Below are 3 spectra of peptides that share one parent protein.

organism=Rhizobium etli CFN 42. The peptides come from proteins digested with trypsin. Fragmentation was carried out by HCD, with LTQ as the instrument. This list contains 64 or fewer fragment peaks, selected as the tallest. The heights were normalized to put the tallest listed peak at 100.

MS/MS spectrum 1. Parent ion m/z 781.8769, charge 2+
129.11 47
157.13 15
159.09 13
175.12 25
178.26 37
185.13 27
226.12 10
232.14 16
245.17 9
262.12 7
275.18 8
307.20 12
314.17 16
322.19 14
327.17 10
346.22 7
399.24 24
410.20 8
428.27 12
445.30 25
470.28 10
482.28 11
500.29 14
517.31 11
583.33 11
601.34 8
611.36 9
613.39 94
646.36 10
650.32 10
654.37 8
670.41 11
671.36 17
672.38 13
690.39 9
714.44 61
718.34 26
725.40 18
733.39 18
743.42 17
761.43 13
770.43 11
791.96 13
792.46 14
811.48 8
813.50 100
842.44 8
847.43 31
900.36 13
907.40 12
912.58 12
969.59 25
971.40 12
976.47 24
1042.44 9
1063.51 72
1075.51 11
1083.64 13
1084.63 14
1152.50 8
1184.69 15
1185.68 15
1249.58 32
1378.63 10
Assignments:
a2 157.13
imm W 159.09
y1 175.12
b2 185.13
y2 232.14
b3 314.17
y5 517.31
y6 646.36
y7 733.39
y8 847.43
y9 976.47
y10 1063.51
y11 1249.58
y12 1378.63
Top hit: LAEWSENSEATIGR, very strong

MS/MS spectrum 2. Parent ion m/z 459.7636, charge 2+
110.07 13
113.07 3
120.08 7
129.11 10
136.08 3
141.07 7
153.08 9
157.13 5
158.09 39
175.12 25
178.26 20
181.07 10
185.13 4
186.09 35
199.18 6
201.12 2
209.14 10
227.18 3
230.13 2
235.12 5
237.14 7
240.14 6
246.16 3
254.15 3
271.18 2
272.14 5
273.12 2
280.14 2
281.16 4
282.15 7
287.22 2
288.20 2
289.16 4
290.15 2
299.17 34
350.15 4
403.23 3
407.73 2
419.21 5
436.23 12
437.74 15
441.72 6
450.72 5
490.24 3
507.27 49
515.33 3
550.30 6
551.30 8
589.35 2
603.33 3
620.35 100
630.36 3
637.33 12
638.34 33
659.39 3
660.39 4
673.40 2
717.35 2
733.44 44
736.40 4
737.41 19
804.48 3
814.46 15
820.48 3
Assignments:
imm F 120.08
internal AI-CO 157.13
a2 158.09
y1 175.12
internal AI 185.13
b2 186.09
internal II-CO 199.18
internal II 227.18
a3 271.18
y2-NH3 272.14
b3-H2O 281.16
b3-NH3 282.15
y2 289.16
b3 299.17
y3-NH3 419.21
y3 436.23
y4-NH3 490.24
y4 507.27
y5-NH3 603.33
y5 620.35
b6 630.36
y6 733.44
y7 804.48
Top hit: NAIIAFNR, very strong

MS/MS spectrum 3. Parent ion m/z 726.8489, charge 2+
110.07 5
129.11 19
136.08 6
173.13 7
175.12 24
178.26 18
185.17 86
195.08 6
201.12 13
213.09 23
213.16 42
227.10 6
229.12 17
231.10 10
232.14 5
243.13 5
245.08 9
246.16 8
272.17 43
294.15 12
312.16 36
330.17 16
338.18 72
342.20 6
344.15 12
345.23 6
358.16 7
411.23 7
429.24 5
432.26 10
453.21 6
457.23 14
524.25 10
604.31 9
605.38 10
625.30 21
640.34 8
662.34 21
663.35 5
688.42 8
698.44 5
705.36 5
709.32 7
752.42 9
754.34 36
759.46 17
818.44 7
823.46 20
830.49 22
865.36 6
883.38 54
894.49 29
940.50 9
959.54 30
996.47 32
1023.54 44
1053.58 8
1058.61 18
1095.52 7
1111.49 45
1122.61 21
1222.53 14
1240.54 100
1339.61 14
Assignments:
imm Y 136.08
y1 175.12
a2 185.17
internal VE-CO 201.12
internal ET-H2O 213.09
b2 213.16
internal VE 229.12
internal ET 231.10
internal LE 243.13
internal ED 245.08
y2 338.18
b3 342.20
internal VED 344.15
internal EDL 358.16
a4 429.24
y3 453.21
b4 457.23
y4 524.25
y5 625.30
y6 754.34
y7 883.38
y8 996.47
y9 1111.49
y10-H2O 1222.53
y10 1240.54
y11 1339.61
Top hit: IVEDLEETADYR, very strong

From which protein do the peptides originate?
Xanthine dehydrogenase protein (xdhB, Q2K5J5).

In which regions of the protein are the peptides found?
IVEDLEETADYR (417-428), NAIIAFNR (432-439), LAEWSENSEATIGR (712-725).

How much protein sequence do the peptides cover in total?
Coverage 4% (34/779 residues).